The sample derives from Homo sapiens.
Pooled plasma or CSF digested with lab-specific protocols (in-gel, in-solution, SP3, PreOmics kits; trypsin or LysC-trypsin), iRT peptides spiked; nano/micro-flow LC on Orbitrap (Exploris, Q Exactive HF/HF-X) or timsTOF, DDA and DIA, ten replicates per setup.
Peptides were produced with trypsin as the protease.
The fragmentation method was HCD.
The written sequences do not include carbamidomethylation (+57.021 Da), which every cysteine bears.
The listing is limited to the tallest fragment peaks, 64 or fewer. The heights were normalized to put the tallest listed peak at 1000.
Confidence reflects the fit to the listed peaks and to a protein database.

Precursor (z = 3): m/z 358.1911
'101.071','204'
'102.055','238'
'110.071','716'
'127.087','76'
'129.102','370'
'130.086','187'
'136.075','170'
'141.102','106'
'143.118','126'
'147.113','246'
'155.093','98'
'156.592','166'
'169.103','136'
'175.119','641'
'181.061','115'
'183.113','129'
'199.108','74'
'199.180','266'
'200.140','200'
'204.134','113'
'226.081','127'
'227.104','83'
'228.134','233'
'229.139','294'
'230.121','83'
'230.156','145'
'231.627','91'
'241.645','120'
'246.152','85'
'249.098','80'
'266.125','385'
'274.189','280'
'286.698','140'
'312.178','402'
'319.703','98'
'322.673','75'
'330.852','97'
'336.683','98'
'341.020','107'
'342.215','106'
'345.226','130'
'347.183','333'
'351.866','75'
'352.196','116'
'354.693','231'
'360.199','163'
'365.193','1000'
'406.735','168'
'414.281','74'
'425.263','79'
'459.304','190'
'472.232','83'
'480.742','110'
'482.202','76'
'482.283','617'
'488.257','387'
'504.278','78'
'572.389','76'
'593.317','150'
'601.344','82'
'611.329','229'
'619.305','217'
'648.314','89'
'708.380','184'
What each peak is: y1 = 175.12 | y2 = 312.18 | y2++ = 156.59 | y3 = 425.26 | y4 = 482.28 | y4++ = 241.65 | y5 = 611.33 | y6 = 708.38 | y6++ = 354.69 | b2 = 266.13 | b3 = 365.19 | b4++ = 231.63 | b6 = 648.31 | y5-H2O = 593.32 | b2-NH3 = 249.10 | b3-H2O = 347.18 | internal PE-CO = 199.11 | internal QV-CO = 200.14 | internal PE = 227.10 | internal QV = 228.13 | Q immonium = 101.07 | E immonium = 102.06 | H immonium = 110.07
Match: HQVPEGLHR
Match probability: 90%
Mods: none
Elemental formula: C46H73N17O13
Matched intensity: 53%
Bond coverage: 7 of 8
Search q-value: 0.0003
Taxon: Homo sapiens
Neutral mass: 1071.551 Da
Order not shown by the fragments: H1-Q2